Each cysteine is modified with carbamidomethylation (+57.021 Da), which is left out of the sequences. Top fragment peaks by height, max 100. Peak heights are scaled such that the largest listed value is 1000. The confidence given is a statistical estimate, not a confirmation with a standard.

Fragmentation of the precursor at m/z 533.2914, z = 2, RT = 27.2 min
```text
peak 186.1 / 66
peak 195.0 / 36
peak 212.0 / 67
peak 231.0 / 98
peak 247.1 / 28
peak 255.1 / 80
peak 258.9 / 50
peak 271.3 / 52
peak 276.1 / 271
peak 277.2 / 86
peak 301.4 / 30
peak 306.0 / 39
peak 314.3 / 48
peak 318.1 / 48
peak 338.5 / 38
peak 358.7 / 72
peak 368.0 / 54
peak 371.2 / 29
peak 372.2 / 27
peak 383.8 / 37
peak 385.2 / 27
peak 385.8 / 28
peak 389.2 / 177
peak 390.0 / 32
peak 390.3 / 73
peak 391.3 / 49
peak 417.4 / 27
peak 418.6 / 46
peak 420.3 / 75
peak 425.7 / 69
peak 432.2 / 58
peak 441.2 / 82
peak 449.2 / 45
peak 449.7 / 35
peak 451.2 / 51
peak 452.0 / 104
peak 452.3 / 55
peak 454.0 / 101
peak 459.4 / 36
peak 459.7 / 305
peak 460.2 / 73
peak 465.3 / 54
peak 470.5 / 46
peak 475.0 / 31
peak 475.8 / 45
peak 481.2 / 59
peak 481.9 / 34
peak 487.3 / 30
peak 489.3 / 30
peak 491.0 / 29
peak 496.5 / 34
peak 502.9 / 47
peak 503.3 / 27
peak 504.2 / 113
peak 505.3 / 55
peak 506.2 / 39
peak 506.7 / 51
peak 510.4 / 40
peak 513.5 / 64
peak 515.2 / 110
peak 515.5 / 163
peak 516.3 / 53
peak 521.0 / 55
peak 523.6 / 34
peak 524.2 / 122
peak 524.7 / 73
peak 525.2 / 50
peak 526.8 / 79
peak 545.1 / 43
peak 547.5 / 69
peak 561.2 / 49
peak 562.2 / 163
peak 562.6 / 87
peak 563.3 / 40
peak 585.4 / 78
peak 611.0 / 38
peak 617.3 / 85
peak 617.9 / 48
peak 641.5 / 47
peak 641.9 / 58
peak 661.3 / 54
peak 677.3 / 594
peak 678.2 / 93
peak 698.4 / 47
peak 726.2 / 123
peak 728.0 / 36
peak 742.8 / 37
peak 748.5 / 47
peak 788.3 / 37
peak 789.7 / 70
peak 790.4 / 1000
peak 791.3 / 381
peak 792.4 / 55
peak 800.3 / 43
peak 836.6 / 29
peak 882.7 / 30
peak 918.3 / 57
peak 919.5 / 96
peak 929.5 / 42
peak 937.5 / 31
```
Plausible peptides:
  FKIDLMNGK (99%)
Modifications: none | Precursor error: -0.6 ppm | Cleavages seen: 7 of 8 | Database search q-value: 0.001 | Observed mass: 1064.568 Da | Residues the ladder does not order: N7-G8
Peak assignments: 790.4 is y7, 677.3 is y6, 791.3 is y7 isotope, 459.7 is y8++, 276.1 is b2, 389.2 is b3, 562.2 is y5, 524.2 is precursor-H2O++, 504.2 is b4, 919.5 is b8, 678.2 is y6 isotope, 617.3 is b5, 186.1 is y2-H2O, 318.1 is y3, 748.5 is b6, 449.2 is y4, 390.0 is b3 isotope, 371.2 is b3-H2O

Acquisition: Material from Dyscophus guineti was analysed. Sample conditions: time: adult. Enzyme used for proteolysis: trypsin. Analysis was carried out on Q Exactive. Fragment masses are of low resolution, good to about 0.5 m/z.